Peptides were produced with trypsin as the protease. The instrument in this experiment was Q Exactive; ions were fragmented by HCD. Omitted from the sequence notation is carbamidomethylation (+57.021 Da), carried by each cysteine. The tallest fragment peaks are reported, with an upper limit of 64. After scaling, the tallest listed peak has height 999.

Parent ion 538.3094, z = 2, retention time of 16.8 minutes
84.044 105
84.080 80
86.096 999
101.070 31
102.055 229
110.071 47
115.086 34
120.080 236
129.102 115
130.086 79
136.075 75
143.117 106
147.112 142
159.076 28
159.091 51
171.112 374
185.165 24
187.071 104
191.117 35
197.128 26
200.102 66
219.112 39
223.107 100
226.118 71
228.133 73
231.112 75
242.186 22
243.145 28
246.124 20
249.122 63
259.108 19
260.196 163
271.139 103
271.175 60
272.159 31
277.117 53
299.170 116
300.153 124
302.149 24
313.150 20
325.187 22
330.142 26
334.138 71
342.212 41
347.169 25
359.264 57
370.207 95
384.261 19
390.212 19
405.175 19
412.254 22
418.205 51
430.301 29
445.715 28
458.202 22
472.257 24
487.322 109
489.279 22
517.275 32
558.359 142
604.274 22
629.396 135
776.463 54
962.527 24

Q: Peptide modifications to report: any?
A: No reportable modification.

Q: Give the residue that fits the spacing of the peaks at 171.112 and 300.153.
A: The gap comes to 129.041. The residue that fits is glutamate (E), residue mass 129.043.

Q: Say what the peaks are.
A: 147.112 y1, 260.196 y2, 359.264 y3, 430.301 y4, 487.322 y5, 558.359 y6, 629.396 y7, 776.463 y8, 962.527 y10, 171.112 b2, 300.153 b3, 129.102 y1-H2O, 130.086 y1-NH3, 242.186 y2-H2O, 143.117 a2, 272.159 a3, 159.076 int. GE-CO, 187.071 int. GE, 191.117 int. FA-CO, 200.102 int. AAG, 219.112 int. FA, 228.133 int. GAV, 249.122 int. EF-CO, 259.108 int. EF-H2O, 271.139 int. AAGA, 277.117 int. EF, 299.170 int. AGAV, 334.138 int. GEF, 347.169 int. FAAG, 405.175 int. GEFA, 84.044 immonium E-H2O, 84.080 immonium K-NH3, 86.096 immonium L/I, 102.055 immonium E, 120.080 immonium F

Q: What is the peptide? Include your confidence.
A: {"LGEFAAGAVIK": "99%"}

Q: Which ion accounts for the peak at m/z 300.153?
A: At m/z 300.153 the ion is b3, which denotes the first 3 residues (LGE), charge 1+.